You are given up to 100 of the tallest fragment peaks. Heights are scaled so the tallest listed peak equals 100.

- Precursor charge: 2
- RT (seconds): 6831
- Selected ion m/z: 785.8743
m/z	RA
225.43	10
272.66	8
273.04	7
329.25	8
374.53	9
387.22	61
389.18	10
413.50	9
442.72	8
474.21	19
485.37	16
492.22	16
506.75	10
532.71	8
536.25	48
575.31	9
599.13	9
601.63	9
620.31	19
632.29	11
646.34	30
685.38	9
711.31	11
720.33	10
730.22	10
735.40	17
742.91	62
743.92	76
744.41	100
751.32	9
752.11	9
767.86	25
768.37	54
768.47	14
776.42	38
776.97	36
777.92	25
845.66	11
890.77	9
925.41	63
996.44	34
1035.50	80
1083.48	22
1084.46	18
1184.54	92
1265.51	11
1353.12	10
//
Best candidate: KEMFPYEASTPTGI (firm, 99%)
Mods: none
Chemical formula: C71H107N15O23S
Calculated mass: 1569.7385 Da
Precursor error: -2.8 ppm
Bonds covered: 7 of 13
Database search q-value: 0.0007
Protein: Lamina-associated polypeptide 2, isoforms beta/gamma (TMPO, P42167)
Residues: 346-359
Observed mass: 1569.734 Da
Residues whose order the peaks leave open: K1-M3, P5-E7, P11-G13
Labelled peaks: [(387.22, "y4"), (575.31, "y6"), (646.34, "y7"), (1035.50, "y10"), (389.18, "b3"), (536.25, "b4"), (925.41, "b7"), (996.44, "b8"), (1083.48, "b9"), (1184.54, "b10"), (720.33, "b13++"), (632.29, "b11-H2O++")]

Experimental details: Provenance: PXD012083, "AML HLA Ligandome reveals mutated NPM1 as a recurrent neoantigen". Biological source: Homo sapiens. Experimental condition: material: peripheral blood mononuclear cells; clinical group: acute myeloid leukemia; extract: HLA-bound peptides (immunoprecipitation). The peptides were measured without protease digestion. MS2 fragmentation method: CID.